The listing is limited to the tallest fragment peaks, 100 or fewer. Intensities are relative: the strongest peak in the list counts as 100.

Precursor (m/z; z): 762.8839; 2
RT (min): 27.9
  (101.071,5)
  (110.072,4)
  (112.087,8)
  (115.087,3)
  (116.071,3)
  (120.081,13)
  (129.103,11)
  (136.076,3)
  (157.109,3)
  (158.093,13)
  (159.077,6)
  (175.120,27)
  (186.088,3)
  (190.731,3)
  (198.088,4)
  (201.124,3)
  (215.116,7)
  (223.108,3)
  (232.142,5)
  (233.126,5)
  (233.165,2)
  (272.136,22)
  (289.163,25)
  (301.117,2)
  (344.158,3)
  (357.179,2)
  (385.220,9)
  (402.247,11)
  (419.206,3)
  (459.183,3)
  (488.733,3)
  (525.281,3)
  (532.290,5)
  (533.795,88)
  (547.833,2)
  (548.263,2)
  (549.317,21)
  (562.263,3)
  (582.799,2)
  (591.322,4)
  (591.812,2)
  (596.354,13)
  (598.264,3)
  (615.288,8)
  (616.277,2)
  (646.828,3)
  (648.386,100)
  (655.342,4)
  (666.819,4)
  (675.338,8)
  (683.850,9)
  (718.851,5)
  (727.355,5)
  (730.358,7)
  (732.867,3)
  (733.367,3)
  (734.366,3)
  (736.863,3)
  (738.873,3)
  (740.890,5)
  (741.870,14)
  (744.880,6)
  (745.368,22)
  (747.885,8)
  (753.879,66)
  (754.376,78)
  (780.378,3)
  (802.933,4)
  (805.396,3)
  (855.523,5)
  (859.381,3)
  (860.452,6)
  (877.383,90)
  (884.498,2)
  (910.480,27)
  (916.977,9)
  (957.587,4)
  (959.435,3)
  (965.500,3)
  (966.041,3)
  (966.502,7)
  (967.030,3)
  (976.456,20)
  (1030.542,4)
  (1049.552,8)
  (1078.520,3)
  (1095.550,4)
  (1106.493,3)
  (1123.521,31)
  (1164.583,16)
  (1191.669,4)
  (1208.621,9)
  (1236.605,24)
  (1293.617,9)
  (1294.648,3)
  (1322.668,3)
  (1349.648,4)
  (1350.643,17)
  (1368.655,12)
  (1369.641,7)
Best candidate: ASGQDRFDVFIGGR (0.99)
PTMs: none
Elemental formula: C66H101N21O21
Theoretical neutral mass: 1523.7481 Da
Intensity explained: 77%
Precursor neutral mass: 1523.753 Da
Order not shown by the fragments: A1-S2, F7-D8
Marked peaks:
  101.07 immonium Q
  112.09 immonium R-NH3
  120.08 immonium F
  157.11 y1-H2O
  158.09 y1-NH3
  159.08 b2
  175.12 y1
  186.09 int GQ
  198.09 b3-H2O
  215.12 y2-NH3
  232.14 y2
  272.14 y3-NH3
  289.16 y3
  301.12 int GQD
  344.16 b4
  385.22 y4-NH3
  402.25 y4
  419.21 int DRF
  459.18 b5
  488.73 b9(2+)
  525.28 y9-NH3(2+)
  532.29 y5-NH3
  533.80 y9(2+)
  549.32 y5
  562.26 b10(2+)
  582.80 y10-NH3(2+)
  598.26 b6-NH3
  615.29 b6
  646.83 y11-NH3(2+)
  648.39 y6
  655.34 y11(2+)
  666.82 b13-H2O(2+)
  675.34 y12-NH3(2+)
  683.85 y12(2+)
  718.85 y13-NH3(2+)
  753.88 prec-H2O(2+)
  754.38 prec-NH3(2+)
  859.38 b8-H2O
  877.38 b8
  910.48 y8
  959.44 b9-NH3
  976.46 b9
  1049.55 y9-NH3
  1106.49 b10-NH3
  1123.52 b10
  1164.58 y10-NH3
  1236.61 b11
  1293.62 b12
  1350.64 b13

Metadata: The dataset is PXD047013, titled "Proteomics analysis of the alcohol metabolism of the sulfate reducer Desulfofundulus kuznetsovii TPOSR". The analysed material came from Desulfofundulus sp. TPOSR. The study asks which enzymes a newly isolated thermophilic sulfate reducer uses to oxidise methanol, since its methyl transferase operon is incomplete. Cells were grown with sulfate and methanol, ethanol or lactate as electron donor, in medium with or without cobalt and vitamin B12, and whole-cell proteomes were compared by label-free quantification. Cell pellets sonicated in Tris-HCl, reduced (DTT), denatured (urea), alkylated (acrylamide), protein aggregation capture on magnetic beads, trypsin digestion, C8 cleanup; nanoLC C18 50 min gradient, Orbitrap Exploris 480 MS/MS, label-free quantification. Digest: trypsin. Fragment spectra were generated by HCD and measured on Orbitrap Exploris 480.